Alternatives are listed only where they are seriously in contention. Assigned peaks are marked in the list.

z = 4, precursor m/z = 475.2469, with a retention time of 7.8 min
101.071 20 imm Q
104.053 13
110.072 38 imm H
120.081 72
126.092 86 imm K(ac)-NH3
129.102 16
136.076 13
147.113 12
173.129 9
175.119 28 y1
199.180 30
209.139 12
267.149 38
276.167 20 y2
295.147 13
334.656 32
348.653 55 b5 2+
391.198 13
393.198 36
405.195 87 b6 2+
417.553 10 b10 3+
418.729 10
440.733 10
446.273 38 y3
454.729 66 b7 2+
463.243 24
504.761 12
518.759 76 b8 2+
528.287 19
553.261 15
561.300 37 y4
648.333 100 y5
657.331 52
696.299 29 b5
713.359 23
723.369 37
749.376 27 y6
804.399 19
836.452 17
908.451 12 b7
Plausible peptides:
  RQNC[+57.0215]HLVQLTSDK[+42.0106]TR (99%)
Chemical formula: C77H132N28O26S; Theoretical neutral mass: 1896.9588 Da; Error: -0.2 ppm; Matched intensity: 57%; Cleavages seen: 10 of 14; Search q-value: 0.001; Protein match: N-acetyltransferase domain-containing protein (SCO3913, Q9X8U9); Location: 113-127; Protein's organism: Streptomyces coelicolor; Residues the ladder does not order: R1-H5

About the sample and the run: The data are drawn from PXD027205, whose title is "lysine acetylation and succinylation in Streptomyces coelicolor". organism=Streptomyces coelicolor. Sample details: strain: M145; material: mycelium cells; medium: TSB with 50 mM glucose; time: log phase, 2 days. The proteins were cleaved with trypsin. MS2 spectra: HCD, acquired on Q Exactive HF-X.